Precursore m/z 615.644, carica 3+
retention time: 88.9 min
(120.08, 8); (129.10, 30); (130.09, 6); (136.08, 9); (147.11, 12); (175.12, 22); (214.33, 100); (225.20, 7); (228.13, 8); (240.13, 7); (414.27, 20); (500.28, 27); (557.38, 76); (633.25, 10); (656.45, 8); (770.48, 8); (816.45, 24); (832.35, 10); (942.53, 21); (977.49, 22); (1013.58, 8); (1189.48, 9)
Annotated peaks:
* 175.12 = y_1
* 240.13 = b_2-H2O
* 557.38 = y_5
* 633.25 = b_5
* 656.45 = y_6
* 770.48 = y_7
* 832.35 = b_7
* 942.53 = y_9
* 1013.58 = y_10
* 1189.48 = b_11
Leading candidate: KEMDEAQAGDNVGVLLR
How sure: 90%
Calculated monoisotopic mass: 1843.9098 Da | Explained intensity: 39% | Cleavages seen: 7 of 16 | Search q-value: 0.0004 | Protein: Elongation factor Tu (tuf, B9L7I8) | Position in protein: 269-285 | Neutral mass: 1843.910 Da

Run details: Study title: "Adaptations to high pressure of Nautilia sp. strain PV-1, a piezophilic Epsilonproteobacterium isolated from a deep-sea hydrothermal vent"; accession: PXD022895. Species sampled: Nautilia sp. PV-1. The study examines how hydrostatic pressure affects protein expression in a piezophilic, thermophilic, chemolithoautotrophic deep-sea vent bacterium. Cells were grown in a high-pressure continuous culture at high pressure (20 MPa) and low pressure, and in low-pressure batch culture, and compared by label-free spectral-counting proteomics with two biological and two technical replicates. The sample: strain: PV-1; material: cells; genome: NZ_CP026530. The enzyme used for digestion was trypsin. Acquisition was done on Q Exactive HF.